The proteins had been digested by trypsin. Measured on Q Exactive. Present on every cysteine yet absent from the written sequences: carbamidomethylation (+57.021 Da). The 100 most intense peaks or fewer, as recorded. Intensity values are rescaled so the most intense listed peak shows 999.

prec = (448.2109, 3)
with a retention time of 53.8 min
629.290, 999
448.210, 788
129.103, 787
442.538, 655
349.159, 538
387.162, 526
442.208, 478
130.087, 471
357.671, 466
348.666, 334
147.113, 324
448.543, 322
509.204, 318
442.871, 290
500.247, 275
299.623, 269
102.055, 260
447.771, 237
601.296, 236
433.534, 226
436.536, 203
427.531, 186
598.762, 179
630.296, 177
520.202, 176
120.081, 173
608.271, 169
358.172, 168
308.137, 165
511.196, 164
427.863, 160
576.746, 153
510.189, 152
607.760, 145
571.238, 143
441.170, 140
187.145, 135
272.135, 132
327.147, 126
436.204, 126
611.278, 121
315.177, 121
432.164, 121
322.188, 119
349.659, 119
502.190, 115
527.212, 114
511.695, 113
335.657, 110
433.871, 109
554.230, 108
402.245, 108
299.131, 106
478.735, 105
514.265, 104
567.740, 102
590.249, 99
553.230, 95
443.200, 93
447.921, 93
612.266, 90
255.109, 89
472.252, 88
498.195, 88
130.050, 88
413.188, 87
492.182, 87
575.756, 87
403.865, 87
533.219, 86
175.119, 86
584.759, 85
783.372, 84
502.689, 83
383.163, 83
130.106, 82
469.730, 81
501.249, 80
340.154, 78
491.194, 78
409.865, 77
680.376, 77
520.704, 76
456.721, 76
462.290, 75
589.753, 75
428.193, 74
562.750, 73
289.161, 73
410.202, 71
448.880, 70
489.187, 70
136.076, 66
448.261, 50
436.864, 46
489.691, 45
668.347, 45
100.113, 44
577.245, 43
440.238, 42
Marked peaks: 147.113 is y1, 462.290 is y4, 308.137 is y5^2+, 357.671 is y6^2+, 478.735 is y8^2+, 409.865 is y10^3+, 272.135 is b2, 387.162 is b3, 500.247 is b4, 629.290 is b5, 441.170 is b7^2+, 598.762 is b10^2+, 129.103 is y1-H2O, 130.087 is y1-NH3, 299.131 is y5-H2O^2+, 299.623 is y5-NH3^2+, 348.666 is y6-H2O^2+, 349.159 is y6-NH3^2+, 413.188 is y7-H2O^2+, 469.730 is y8-H2O^2+, 255.109 is b2-NH3, 611.278 is b5-H2O, 612.266 is b5-NH3, 432.164 is b7-H2O^2+, 589.753 is b10-H2O^2+, 590.249 is b10-NH3^2+, 472.252 is a4, 601.296 is a5, 442.208 is precursor-H2O^3+, 442.538 is precursor-NH3^3+, 448.210 is precursor^3+, 514.265 is int RDLE, 102.055 is immonium E, 130.106 is y1-H2O isotope, 349.659 is y6-NH3^2+ isotope, 358.172 is y6^2+ isotope, 410.202 is y10^3+ isotope, 442.871 is precursor-NH3^3+ isotope, 448.543 is precursor^3+ isotope, 448.880 is precursor^3+ 2nd isotope, 501.249 is b4 isotope, 630.296 is b5 isotope
Peptide call: DRDLEVDTTLK with a calcium ion in place of two protons (+37.947 Da) (unlocalised) (highly likely, 90%)